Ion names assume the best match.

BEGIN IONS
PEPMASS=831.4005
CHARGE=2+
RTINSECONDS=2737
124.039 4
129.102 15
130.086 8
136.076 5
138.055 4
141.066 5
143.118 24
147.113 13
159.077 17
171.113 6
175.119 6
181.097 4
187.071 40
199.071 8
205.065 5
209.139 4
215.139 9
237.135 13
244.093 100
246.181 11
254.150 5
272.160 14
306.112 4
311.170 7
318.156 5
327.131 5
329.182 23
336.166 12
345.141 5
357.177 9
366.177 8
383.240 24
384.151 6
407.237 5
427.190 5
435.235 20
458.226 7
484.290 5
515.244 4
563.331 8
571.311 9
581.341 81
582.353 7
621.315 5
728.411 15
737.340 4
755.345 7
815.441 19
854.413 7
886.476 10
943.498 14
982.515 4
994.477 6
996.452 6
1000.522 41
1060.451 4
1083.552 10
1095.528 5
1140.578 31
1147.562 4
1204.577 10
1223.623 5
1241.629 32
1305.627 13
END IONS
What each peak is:
147.113	y1
246.181	y2
383.240	y3
484.290	y4
581.341	y5
728.411	y6
815.441	y7
886.476	y8
943.498	y9
1000.522	y10
1147.562	y11
1204.577	y12
1305.627	y13
187.071	b2
244.093	b3
357.177	b4
458.226	b5
515.244	b6
129.102	y1-H2O
130.086	y1-NH3
563.331	y5-H2O
982.515	y10-H2O
1083.552	y11-CH4SO
1140.578	y12-CH4SO
1241.629	y13-CH4SO
159.077	a2
329.182	a4
143.118	internal-GI-CO
171.113	internal-GI
205.065	internal-GM[+15.9949]
209.139	internal-HV-CO
215.139	internal-IT
237.135	internal-HV
254.150	internal-GIT-H2O
272.160	internal-GIT
306.112	internal-TGM[+15.9949]
318.156	internal-PTH-H2O
336.166	internal-PTH
435.235	internal-PTHV
Peptide: DAGITGM[+15.9949]GGASFPTHVK
Chance of being right: 0.99
Modified residues: oxidation on M7 | Elemental formula: C71H112N20O24S | Calculated mass: 1660.7879 Da | Error: -0.9 ppm | Explained intensity: 83% | Bonds covered: 15 of 16 | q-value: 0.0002 | From protein: Ion-translocating oxidoreductase complex subunit C (nqrA, Q73PG1) | Location: 129-145 | Stretches of unproven order: D1-A2

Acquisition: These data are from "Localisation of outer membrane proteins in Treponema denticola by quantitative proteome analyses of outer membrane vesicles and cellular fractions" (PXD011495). The sample derives from Treponema denticola ATCC 35405. Protease for the digest: trypsin. Which instrument? Q Exactive.